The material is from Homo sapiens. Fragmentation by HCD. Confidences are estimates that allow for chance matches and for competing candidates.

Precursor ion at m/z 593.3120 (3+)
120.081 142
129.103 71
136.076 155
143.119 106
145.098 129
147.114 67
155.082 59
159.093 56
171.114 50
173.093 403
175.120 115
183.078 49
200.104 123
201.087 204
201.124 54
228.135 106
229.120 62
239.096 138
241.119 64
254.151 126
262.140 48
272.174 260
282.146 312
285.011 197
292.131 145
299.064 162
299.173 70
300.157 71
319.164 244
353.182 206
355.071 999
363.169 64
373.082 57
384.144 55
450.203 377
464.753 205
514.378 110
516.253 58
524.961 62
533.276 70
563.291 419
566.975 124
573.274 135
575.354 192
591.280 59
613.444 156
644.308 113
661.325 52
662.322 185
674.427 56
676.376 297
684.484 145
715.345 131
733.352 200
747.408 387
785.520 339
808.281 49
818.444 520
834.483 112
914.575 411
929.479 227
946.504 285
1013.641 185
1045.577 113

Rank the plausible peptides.
EAVAYGAAVQAAILMGDK
Confidence in the match: secure, 99%

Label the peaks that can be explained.
147.114: y1, 262.140: y2, 319.164: y3, 450.203: y4, 563.291: y5, 282.146: y5++, 676.376: y6, 747.408: y7, 818.444: y8, 946.504: y9, 1045.577: y10, 201.087: b2, 300.157: b3, 591.280: b6, 662.322: b7, 733.352: b8, 129.103: y1-H2O, 929.479: y9-NH3, 464.753: y9-H2O++, 183.078: b2-H2O, 353.182: b4-H2O, 516.253: b5-H2O, 573.274: b6-H2O, 644.308: b7-H2O, 715.345: b8-H2O, 173.093: a2, 143.119: int(AV-CO), 171.114: int(AV), 200.104: int(QA), 228.135: int(VQ), 292.131: int(AYG), 299.173: int(AVQ), 363.169: int(AYGA), 136.076: immonium Y

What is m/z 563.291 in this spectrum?
The m/z 563.291 peak is y5, meaning the last 5 residues (LMGDK), charge 1+.